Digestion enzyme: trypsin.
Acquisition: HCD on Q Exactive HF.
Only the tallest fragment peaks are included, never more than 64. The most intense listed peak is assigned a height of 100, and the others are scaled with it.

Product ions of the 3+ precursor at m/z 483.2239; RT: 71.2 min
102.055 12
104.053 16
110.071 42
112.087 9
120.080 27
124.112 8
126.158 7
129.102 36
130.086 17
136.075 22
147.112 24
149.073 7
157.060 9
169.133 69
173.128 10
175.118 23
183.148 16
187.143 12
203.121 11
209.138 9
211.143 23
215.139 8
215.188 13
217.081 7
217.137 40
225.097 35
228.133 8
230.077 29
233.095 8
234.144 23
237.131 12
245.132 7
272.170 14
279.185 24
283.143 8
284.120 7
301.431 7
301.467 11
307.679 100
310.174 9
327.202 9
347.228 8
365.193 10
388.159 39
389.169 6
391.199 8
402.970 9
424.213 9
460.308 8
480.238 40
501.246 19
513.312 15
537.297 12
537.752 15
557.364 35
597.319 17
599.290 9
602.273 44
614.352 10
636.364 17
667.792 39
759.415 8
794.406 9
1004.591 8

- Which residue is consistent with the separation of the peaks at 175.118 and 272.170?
  Here the gap is 97.052, a match for proline (P) with its residue mass of 97.053.

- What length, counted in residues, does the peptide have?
  Length: 11 residues.

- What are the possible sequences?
  1. LMEDTEDWRPR 99%

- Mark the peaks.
  175.118	y1 +R
272.170	y2 +P
614.352	y4 +WR
307.679	y4^2+
365.193	y5^2+ +D
480.238	y7^2+ +TE
537.752	y8^2+ +D
602.273	y9^2+ +E
667.792	y10^2+ +M
245.132	b2 +LM
597.319	y4-NH3
217.137	a2
102.055	Imm-E
104.053	Imm-M
112.087	Imm-R-NH3

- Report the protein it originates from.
  PDZ and LIM domain 5 (PDLIM5, A0A8D1KNL1), residues 166 to 176 (shared; other genes: 3).